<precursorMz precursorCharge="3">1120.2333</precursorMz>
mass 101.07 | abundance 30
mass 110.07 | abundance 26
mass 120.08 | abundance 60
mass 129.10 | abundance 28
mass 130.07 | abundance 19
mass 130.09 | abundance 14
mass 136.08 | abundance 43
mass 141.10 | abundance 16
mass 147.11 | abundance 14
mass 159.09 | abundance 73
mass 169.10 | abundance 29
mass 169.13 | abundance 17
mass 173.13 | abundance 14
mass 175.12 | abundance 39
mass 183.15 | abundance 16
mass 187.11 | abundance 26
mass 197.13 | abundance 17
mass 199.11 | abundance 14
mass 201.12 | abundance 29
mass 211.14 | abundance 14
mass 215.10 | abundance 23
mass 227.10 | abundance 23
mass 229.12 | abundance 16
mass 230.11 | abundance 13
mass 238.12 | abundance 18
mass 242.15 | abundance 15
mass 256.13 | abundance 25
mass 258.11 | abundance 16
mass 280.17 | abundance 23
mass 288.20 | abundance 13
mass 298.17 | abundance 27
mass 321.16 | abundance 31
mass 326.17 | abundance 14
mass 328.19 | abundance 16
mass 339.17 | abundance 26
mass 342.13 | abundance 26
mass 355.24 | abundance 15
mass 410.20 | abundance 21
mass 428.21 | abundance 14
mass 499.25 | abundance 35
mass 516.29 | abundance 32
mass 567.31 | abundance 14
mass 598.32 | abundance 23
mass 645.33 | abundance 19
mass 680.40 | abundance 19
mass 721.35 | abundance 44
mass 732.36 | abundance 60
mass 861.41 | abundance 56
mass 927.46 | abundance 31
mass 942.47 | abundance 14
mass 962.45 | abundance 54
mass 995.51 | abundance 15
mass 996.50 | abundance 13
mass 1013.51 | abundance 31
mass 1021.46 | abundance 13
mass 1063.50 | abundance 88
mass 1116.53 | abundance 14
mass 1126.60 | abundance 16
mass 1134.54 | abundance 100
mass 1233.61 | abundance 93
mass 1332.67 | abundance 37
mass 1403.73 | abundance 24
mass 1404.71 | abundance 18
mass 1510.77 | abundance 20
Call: LLQETIDEALSDSLPASTAAVVATTESENNIR
Posterior probability: 0.99
Elemental formula: C141H236N38O56
Calculated mass: 3357.6787 Da
Precursor error: -0.2 ppm
Backbone bonds with an ion: 15 of 31
Organism: Drosophila melanogaster
Precursor neutral mass: 3357.678 Da
Peak identities:
mass 101.07 | abundance 30 | ann immonium Q
mass 110.07 | abundance 26 | ann unassigned
mass 120.08 | abundance 60 | ann unassigned
mass 129.10 | abundance 28 | ann unassigned
mass 130.07 | abundance 19 | ann unassigned
mass 130.09 | abundance 14 | ann unassigned
mass 136.08 | abundance 43 | ann unassigned
mass 141.10 | abundance 16 | ann int(PA-28)
mass 147.11 | abundance 14 | ann unassigned
mass 159.09 | abundance 73 | ann unassigned
mass 169.10 | abundance 29 | ann int(PA)
mass 169.13 | abundance 17 | ann unassigned
mass 173.13 | abundance 14 | ann int(LS-28)
mass 175.12 | abundance 39 | ann y(1)
mass 183.15 | abundance 16 | ann int(LP-28)
mass 187.11 | abundance 26 | ann unassigned
mass 197.13 | abundance 17 | ann unassigned
mass 199.11 | abundance 14 | ann unassigned
mass 201.12 | abundance 29 | ann int(LS)
mass 211.14 | abundance 14 | ann int(LP)
mass 215.10 | abundance 23 | ann unassigned
mass 227.10 | abundance 23 | ann unassigned
mass 229.12 | abundance 16 | ann int(ID)
mass 230.11 | abundance 13 | ann int(QE-28)
mass 238.12 | abundance 18 | ann int(PAS-18)
mass 242.15 | abundance 15 | ann int(LQ)
mass 256.13 | abundance 25 | ann int(PAS)
mass 258.11 | abundance 16 | ann int(QE)
mass 280.17 | abundance 23 | ann int(SLP-18)
mass 288.20 | abundance 13 | ann y(2)
mass 298.17 | abundance 27 | ann int(SLP)
mass 321.16 | abundance 31 | ann unassigned
mass 326.17 | abundance 14 | ann unassigned
mass 328.19 | abundance 16 | ann unassigned
mass 339.17 | abundance 26 | ann unassigned
mass 342.13 | abundance 26 | ann unassigned
mass 355.24 | abundance 15 | ann b(3)
mass 410.20 | abundance 21 | ann unassigned
mass 428.21 | abundance 14 | ann int(PASTA)
mass 499.25 | abundance 35 | ann int(PASTAA)
mass 516.29 | abundance 32 | ann y(4)
mass 567.31 | abundance 14 | ann b(5)-18
mass 598.32 | abundance 23 | ann unassigned
mass 645.33 | abundance 19 | ann y(5)
mass 680.40 | abundance 19 | ann b(6)-18
mass 721.35 | abundance 44 | ann unassigned
mass 732.36 | abundance 60 | ann y(6)
mass 861.41 | abundance 56 | ann y(7)
mass 927.46 | abundance 31 | ann unassigned
mass 942.47 | abundance 14 | ann b(8)
mass 962.45 | abundance 54 | ann y(8)
mass 995.51 | abundance 15 | ann b(9)-18
mass 996.50 | abundance 13 | ann unassigned
mass 1013.51 | abundance 31 | ann b(9)
mass 1021.46 | abundance 13 | ann unassigned
mass 1063.50 | abundance 88 | ann y(9)
mass 1116.53 | abundance 14 | ann y(10)-18
mass 1126.60 | abundance 16 | ann b(10)
mass 1134.54 | abundance 100 | ann y(10)
mass 1233.61 | abundance 93 | ann y(11)
mass 1332.67 | abundance 37 | ann y(12)
mass 1403.73 | abundance 24 | ann unassigned
mass 1404.71 | abundance 18 | ann unassigned
mass 1510.77 | abundance 20 | ann b(14)-18

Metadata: The sample comes from Drosophila melanogaster. The protease used was trypsin. Instrument and fragmentation method: Q Exactive, HCD.